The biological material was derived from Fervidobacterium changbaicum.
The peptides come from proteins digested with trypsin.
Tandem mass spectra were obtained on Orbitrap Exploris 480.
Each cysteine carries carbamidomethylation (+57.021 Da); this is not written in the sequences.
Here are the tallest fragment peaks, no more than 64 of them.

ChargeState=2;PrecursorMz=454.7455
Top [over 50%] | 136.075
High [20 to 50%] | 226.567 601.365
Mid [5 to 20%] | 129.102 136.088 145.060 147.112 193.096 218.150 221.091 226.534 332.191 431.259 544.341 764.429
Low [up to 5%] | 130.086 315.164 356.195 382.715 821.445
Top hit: SGYGLVNAK (very strong)
Chemical formula: C40H65N11O13 | Calculated monoisotopic mass: 907.4763 Da | Error: +0.1 ppm | Intensity explained: 85% | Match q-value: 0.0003 | Source protein: Peptidase S8 (CBS1_04240, A0ABX5QRB4) | Position in protein: 448-456 | Order not shown by the fragments: none
Fragment annotation: [(129.102, "y1-H2O+"), (130.086, "y1-NH3+"), (136.075, "Imm-Y"), (145.060, "b2+"), (147.112, "y1+"), (193.096, "int. GY-CO"), (218.150, "y2+"), (221.091, "int. GY"), (315.164, "y3-NH3+"), (332.191, "y3+"), (382.715, "y7++"), (431.259, "y4+"), (544.341, "y5+"), (601.365, "y6+"), (764.429, "y7+"), (821.445, "y8+")]